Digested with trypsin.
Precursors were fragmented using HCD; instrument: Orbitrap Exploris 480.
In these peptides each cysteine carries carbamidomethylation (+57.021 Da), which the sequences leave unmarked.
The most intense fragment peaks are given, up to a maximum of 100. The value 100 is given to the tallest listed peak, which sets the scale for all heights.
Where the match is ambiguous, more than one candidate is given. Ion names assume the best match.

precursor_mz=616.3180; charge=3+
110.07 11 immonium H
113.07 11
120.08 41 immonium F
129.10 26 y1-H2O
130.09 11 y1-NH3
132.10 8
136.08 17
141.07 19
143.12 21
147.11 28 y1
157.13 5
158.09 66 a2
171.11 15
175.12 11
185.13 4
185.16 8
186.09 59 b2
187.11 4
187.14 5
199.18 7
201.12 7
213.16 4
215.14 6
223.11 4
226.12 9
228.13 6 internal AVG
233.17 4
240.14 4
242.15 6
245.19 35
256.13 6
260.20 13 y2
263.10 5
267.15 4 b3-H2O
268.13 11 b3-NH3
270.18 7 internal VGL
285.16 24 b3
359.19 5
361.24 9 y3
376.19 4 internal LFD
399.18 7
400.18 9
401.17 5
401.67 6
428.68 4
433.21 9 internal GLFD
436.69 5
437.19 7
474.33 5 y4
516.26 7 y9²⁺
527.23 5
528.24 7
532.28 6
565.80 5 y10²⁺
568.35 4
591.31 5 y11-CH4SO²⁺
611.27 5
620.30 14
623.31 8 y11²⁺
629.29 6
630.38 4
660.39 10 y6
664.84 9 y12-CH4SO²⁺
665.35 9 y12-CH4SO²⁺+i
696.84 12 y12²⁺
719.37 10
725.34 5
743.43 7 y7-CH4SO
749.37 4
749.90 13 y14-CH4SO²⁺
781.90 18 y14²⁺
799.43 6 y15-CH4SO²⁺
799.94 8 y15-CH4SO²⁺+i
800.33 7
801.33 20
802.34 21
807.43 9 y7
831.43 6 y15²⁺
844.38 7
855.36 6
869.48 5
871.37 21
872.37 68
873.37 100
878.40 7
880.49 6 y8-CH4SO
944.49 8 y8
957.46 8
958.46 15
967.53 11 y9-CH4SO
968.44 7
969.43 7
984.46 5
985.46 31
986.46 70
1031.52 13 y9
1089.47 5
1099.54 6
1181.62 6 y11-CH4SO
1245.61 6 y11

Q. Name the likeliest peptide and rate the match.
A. NAVGLFDVSHM(+15.99)GEITIK - near certain, 99%

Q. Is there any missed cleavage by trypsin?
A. No, none.

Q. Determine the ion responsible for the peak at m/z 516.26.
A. m/z 516.26, ion y9²⁺, the last 9 residues (SHMGEITIK), charge 2+.

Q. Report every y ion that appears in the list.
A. y1, y2, y3, y4, y6, y7, y8, y9, y10, y11, y12, y14 and y15.